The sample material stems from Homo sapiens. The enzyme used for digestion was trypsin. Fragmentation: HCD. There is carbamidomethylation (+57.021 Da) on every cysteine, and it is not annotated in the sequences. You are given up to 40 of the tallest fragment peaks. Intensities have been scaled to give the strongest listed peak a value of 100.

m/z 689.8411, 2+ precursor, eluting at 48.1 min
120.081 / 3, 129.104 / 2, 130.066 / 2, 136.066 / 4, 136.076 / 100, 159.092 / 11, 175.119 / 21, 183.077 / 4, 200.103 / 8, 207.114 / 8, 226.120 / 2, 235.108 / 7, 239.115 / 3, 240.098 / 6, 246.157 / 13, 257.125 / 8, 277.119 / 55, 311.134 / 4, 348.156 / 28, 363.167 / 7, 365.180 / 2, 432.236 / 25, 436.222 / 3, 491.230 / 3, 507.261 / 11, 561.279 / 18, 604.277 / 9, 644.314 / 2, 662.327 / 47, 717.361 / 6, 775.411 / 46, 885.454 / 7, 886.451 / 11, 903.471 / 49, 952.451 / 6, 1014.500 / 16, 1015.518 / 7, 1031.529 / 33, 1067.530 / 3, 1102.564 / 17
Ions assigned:
mz,ion
175.119,y1
246.157,y2
432.236,y3
561.279,y4
662.327,y5
775.411,y6
903.471,y7
1031.529,y8
1102.564,y9
277.119,b2
348.156,b3
604.277,b5
717.361,b6
644.314,y5-H2O
885.454,y7-H2O
886.451,y7-NH3
1014.500,y8-NH3
507.261,y8-H2O^2+
200.103,internal-AQ
207.114,internal-YA-CO
235.108,internal-YA
257.125,internal-QQ
363.167,internal-YAQ
491.230,internal-YAQQ
136.076,imm Y
159.092,imm W
Top hit: (ac)-AYAQQLTEWAR
Match probability: 0.99
PTMs: acetylation on the N-terminus; Chemical formula: C62H91N17O19; Mass error: -0.0 ppm; Share of listed intensity explained: 92%; Source protein: Protein kinase C and casein kinase substrate in neurons protein 2 (PACSIN2, Q9UNF0); Taxon: Homo sapiens; Residues whose order the peaks leave open: A1-Y2